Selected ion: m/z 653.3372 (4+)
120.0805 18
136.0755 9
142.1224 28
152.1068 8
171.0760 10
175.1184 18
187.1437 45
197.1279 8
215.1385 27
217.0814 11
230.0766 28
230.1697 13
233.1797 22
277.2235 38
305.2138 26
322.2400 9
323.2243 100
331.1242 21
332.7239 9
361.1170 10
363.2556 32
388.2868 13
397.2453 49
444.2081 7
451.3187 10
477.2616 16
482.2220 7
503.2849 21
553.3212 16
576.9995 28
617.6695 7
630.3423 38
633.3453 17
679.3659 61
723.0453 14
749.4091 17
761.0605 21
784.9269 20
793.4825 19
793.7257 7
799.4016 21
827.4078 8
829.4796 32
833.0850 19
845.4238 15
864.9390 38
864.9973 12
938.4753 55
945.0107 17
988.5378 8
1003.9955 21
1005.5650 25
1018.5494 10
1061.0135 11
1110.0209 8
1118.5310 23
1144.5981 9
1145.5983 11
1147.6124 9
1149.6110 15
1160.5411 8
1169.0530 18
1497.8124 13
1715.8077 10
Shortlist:
- ITDNMFC(+57.02)AGYK(+304.21)PDEGK(+304.21)R, probability 0.99
Mods: carbamidomethylation on C7, a TMTpro tag on K11 and a TMTpro tag on K16 | Formula: C101[13C]14H182N26[15N]4O34S2 | Intensity explained: 50% | Backbone bonds with an ion: 12 of 16 | Protein: Prothrombin (F2, P00734) | Order not shown by the fragments: G9-K11, P12-D13, G15-K16
Ion assignments:
y1	175.1184
y3++	332.7239
y4	793.4825
y4++	397.2453
y6	1005.5650
y6++	503.2849
y9++	829.4796
y9+++	553.3212
y10++	864.9973
y10+++	576.9995
y11++	945.0107
y11+++	630.3423
y12++	1018.5494
y12+++	679.3659
y13+++	723.0453
y14+++	761.0605
y15+++	799.4016
y16+++	833.0850
b2	215.1385
b4	444.2081
y6-NH3	988.5378
b2-H2O	197.1279
a2	187.1437
internal-TD	217.0814
internal-DN	230.0766
internal-TDN	331.1242
internal-DNM	361.1170
immonium F	120.0805
immonium Y	136.0755
tag ion	305.2138

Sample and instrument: The material is from Homo sapiens. Enzyme used for proteolysis: trypsin. The instrument was Orbitrap Exploris 480, and the fragmentation method was HCD.